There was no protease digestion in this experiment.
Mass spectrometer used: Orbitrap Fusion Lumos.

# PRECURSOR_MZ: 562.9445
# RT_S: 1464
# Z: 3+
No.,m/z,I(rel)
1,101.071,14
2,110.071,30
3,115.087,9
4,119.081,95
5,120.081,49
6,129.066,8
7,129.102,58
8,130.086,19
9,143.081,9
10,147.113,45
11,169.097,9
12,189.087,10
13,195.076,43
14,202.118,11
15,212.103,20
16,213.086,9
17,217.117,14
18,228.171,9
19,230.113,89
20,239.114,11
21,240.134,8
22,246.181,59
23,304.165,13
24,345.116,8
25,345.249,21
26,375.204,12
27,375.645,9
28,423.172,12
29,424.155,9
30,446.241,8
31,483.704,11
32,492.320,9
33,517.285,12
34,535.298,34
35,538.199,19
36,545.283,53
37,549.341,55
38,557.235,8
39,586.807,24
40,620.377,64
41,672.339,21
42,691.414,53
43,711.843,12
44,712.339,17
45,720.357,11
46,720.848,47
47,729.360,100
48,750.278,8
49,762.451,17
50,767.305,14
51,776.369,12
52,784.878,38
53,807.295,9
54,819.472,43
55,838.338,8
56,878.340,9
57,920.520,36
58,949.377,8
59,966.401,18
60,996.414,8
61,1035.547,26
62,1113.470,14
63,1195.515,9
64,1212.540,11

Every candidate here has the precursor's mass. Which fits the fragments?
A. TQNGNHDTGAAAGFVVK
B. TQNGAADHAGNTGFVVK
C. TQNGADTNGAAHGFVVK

A - TQNGNHDTGAAAGFVVK. Number of matched b and y ions: 18 for A, 9 for B and 9 for C.

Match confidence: 0.99
Labelled peaks: 147.113 -> y1 | 246.181 -> y2 | 345.249 -> y3 | 492.320 -> y4 | 549.341 -> y5 | 620.377 -> y6 | 691.414 -> y7 | 762.451 -> y8 | 819.472 -> y9 | 920.520 -> y10 | 1035.547 -> y11 | 586.807 -> y12 2+ | 672.339 -> y14 2+ | 729.360 -> y15 2+ | 230.113 -> b2 | 767.305 -> b7 | 996.414 -> b10 | 1195.515 -> b13 | 129.102 -> y1-H2O | 130.086 -> y1-NH3 | 228.171 -> y2-H2O | 720.357 -> y15-H2O 2+ | 720.848 -> y15-NH3 2+ | 784.878 -> y16-NH3 2+ | 212.103 -> b2-H2O | 213.086 -> b2-NH3 | 750.278 -> b7-NH3 | 375.645 -> b7-NH3 2+ | 202.118 -> a2 | 115.087 -> int AA-CO | 129.066 -> int GA | 143.081 -> int AA | 304.165 -> int GFV | 375.204 -> int AGFV | 423.172 -> int NGNH | 424.155 -> int GNHD | 101.071 -> imm(Q) | 110.071 -> imm(H) | 120.081 -> imm(F)